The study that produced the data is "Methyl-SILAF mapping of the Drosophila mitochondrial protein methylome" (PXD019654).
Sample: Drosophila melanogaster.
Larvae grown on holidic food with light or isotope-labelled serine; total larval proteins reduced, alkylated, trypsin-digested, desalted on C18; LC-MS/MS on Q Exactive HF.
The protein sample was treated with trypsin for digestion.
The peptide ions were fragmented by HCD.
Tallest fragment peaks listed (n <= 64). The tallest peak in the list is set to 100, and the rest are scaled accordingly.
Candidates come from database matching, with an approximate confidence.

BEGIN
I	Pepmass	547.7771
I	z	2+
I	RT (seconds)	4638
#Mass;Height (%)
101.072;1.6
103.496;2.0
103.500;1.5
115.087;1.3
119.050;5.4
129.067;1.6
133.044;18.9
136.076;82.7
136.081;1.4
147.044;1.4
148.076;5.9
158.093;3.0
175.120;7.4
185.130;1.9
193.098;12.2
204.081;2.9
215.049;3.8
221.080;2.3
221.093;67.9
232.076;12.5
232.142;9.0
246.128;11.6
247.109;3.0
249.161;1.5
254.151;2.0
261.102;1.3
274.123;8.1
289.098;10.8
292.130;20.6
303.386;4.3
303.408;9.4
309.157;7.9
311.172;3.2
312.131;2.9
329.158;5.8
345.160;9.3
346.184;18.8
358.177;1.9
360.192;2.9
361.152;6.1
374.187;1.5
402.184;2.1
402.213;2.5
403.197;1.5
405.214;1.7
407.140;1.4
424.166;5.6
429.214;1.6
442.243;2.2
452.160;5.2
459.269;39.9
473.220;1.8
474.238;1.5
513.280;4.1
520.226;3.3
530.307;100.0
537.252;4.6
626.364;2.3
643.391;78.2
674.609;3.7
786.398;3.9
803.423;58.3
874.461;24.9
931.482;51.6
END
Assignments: 175.120 -> y1+, 232.142 -> y2+, 346.184 -> y3+, 459.269 -> y4+, 530.307 -> y5+, 643.391 -> y6+, 803.423 -> y7+, 402.213 -> y7++, 874.461 -> y8+, 931.482 -> y9+, 221.093 -> b2+, 292.130 -> b3+, 452.160 -> b4+, 158.093 -> y1-NH3+, 329.158 -> y3-NH3+, 442.243 -> y4-NH3+, 513.280 -> y5-NH3+, 626.364 -> y6-NH3+, 786.398 -> y7-NH3+, 274.123 -> b3-H2O+, 193.098 -> a2+, 424.166 -> a4+, 101.072 -> internal GA-CO, 129.067 -> internal GA, 185.130 -> internal LA, 204.081 -> internal AC(+57.02)-CO, 232.076 -> internal AC(+57.02), 289.098 -> internal GAC(+57.02), 345.160 -> internal AC(+57.02)L, 402.184 -> internal GAC(+57.02)L, 133.044 -> Imm-C(cam), 136.076 -> Imm-Y
Putative peptide: YGAC(+57.02)LALNGR, probability 0.99
Modified residues: carbamidomethylation on C4; Formula: C46H75N15O14S; Cleavages seen: 9 of 9; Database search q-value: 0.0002; Neutral mass: 1093.540 Da; Residues the ladder does not order: none